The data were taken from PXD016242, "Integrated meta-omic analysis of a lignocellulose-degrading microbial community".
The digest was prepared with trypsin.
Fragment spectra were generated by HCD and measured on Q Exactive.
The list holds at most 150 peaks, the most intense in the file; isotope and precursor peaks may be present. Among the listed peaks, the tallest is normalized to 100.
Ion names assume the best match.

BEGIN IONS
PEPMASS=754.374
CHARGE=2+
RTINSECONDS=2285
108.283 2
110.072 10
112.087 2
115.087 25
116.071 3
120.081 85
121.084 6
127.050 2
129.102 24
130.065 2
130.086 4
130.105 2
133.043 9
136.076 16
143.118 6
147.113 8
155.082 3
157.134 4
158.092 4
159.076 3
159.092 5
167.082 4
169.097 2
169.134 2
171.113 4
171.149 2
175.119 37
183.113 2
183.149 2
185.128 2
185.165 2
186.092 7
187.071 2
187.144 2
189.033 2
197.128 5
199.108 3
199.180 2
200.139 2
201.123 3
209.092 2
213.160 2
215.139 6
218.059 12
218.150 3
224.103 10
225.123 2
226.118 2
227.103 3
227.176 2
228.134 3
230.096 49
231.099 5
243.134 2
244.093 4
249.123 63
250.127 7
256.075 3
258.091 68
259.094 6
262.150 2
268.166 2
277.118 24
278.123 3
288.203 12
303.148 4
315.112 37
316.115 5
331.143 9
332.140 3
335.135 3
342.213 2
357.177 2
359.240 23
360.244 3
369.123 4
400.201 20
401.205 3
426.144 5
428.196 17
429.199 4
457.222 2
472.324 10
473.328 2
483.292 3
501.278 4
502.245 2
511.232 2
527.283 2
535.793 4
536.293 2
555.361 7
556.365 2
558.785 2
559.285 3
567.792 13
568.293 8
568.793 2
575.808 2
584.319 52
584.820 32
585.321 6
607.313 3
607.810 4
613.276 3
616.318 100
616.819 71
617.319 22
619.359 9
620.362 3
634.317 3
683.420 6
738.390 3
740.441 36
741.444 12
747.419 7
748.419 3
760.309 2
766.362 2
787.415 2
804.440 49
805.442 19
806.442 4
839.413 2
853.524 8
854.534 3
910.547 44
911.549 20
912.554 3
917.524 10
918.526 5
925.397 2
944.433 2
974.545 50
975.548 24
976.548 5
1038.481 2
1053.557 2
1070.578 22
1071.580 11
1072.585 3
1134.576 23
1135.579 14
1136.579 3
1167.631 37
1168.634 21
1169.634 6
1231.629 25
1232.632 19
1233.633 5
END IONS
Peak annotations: 112.087 [immonium R-NH3], 120.081 [immonium F], 121.084 [immonium F iso1], 133.043 [immonium C(cam)], 143.118 [GL-CO internal], 157.134 [IA-CO internal], 158.092 [y1-NH3], 171.113 [GL internal], 175.119 [y1], 185.128 [IA internal], 199.108 [EP-CO internal], 209.092 [EP-H2O internal], 218.059 [C[Carbamidomethyl]G internal], 227.103 [EP internal], 228.134 [GLG internal], 230.096 [PC[Carbamidomethyl]-CO internal], 231.099 [PC[Carbamidomethyl]-CO internal iso1], 249.123 [a2], 250.127 [a2 iso1], 258.091 [PC[Carbamidomethyl] internal], 259.094 [PC[Carbamidomethyl] internal iso1], 277.118 [b2], 278.123 [b2 iso1], 288.203 [y2], 315.112 [PC[Carbamidomethyl]G internal], 316.115 [PC[Carbamidomethyl]G internal iso1], 331.143 [C[Carbamidomethyl]GL internal], 342.213 [y3-NH3], 359.240 [y3], 360.244 [y3 iso1], 428.196 [PC[Carbamidomethyl]GL internal], 429.199 [PC[Carbamidomethyl]GL internal iso1], 472.324 [y4], 473.328 [y4 iso1], 535.793 [y10-CH4SO++], 536.293 [y10-CH4SO++ iso1], 555.361 [y5-CH4SO], 556.365 [y5-CH4SO iso1], 567.792 [y10++], 568.293 [y10++ iso1], 568.793 [y10++ iso2], 584.319 [y11-CH4SO++], 584.820 [y11-CH4SO++ iso1], 585.321 [y11-CH4SO++ iso2], 607.810 [y11-NH3++], 613.276 [PC[Carbamidomethyl]GLGQ internal], 616.318 [y11++], 616.819 [y11++ iso1], 617.319 [y11++ iso2], 619.359 [y5], 620.362 [y5 iso1], 683.420 [y6-CH4SO], 740.441 [y7-CH4SO], 741.444 [y7-CH4SO iso1], 747.419 [y6], 748.419 [y6 iso1], 787.415 [y7-NH3], 804.440 [y7], 805.442 [y7 iso1], 806.442 [y7 iso2], 853.524 [y8-CH4SO], 854.534 [y8-CH4SO iso1], 910.547 [y9-CH4SO], 911.549 [y9-CH4SO iso1], 912.554 [y9-CH4SO iso2], 917.524 [y8], 918.526 [y8 iso1], 974.545 [y9], 975.548 [y9 iso1], 976.548 [y9 iso2], 1070.578 [y10-CH4SO], 1071.580 [y10-CH4SO iso1], 1072.585 [y10-CH4SO iso2], 1134.576 [y10], 1135.579 [y10 iso1], 1136.579 [y10 iso2], 1167.631 [y11-CH4SO], 1168.634 [y11-CH4SO iso1], 1169.634 [y11-CH4SO iso2], 1231.629 [y11], 1232.632 [y11 iso1], 1233.633 [y11 iso2]
Match: FEPC[Carbamidomethyl]GLGQM[Oxidation]IALR
Chance of being right: 99%
Formula: C65H106N18O19S2; Monoisotopic mass: 1506.7323 Da; Intensity explained: 83%; Bond coverage: 11 of 12; Protein match: Glycogen synthase (glgA, B5YA13); Precursor neutral mass: 1506.733 Da; Stretches of unproven order: F1-E2
Looks chimeric with: DAGLLLSEEYGNAR/2 at m/z 754.37, with 187.071 [b2], 244.093 [b3], 357.177 [b4], 925.397 [y8], 1038.481 [y9]